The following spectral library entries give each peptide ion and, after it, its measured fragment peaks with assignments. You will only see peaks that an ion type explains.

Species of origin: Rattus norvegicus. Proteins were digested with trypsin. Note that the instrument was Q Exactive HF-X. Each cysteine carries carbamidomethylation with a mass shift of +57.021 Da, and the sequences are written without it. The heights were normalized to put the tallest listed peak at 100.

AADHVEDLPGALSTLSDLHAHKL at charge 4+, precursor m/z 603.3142
173.128[9%] [int. LS-CO] / 187.144[21%] [int. TL-CO] / 201.123[10%] [int. LS] / 209.103[12%] [int. HA] / 215.139[11%] [int. TL] / 226.119[73%] [int. PGA] / 237.134[17%] [int. HV] / 242.150[8%] [int. GAL] / 260.197[33%] [y2] / 266.161[18%] [int. HK] /
324.130[7%] [int. ADH] / 337.198[8%] [int. AHK] / 339.201[22%] [int. LPGA] / 367.173[14%] [a4] / 369.656[8%] [b7²⁺] / 395.167[28%] [b4] / 397.256[23%] [y3] / 466.239[19%] [a5] / 468.291[19%] [y4] / 481.201[11%] [int. DHVE] /
494.234[31%] [b5] / 517.290[10%] [y9²⁺] / 520.622[14%] [y15³⁺] / 520.955[15%] [y15³⁺ M+1] / 605.351[18%] [y5] / 611.332[18%] [y11²⁺] / 623.277[15%] [b6] / 718.432[14%] [y6] / 731.894[9%] [y14²⁺] / 738.305[100%] [b7] /
789.398[14%] [b16²⁺] / 823.390[22%] [a8] / 833.376[11%] [b8-H2O] / 833.462[9%] [y7] / 851.387[65%] [b8] / 920.497[28%] [y8] / 1005.461[12%] [b10] / 1033.571[14%] [y9] / 1134.617[13%] [y10] / 1221.645[14%] [y11]
ID confidence: very strong

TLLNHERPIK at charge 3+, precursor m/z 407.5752
86.097[73%] [immonium L/I] / 87.056[3%] [immonium N] / 102.055[5%] [immonium E] / 110.071[17%] [immonium H] / 129.102[33%] [y1-H2O] / 130.086[22%] [y1-NH3] / 147.113[27%] [y1] / 187.144[100%] [a2] / 197.128[4%] [b2-H2O] / 200.139[5%] [int. LN-CO] /
215.139[13%] [b2] / 228.134[4%] [int. LN] / 252.109[3%] [int. NH] / 357.247[4%] [y3] / 365.192[5%] [int. LNH] / 390.229[12%] [y6²⁺] / 447.251[9%] [y7²⁺] / 495.280[6%] [y8-NH3²⁺] / 503.791[14%] [y8²⁺] / 513.349[3%] [y4] /
560.335[5%] [y9²⁺] / 642.391[11%] [y5] / 779.451[7%] [y6] / 893.495[5%] [y7]
ID confidence: very strong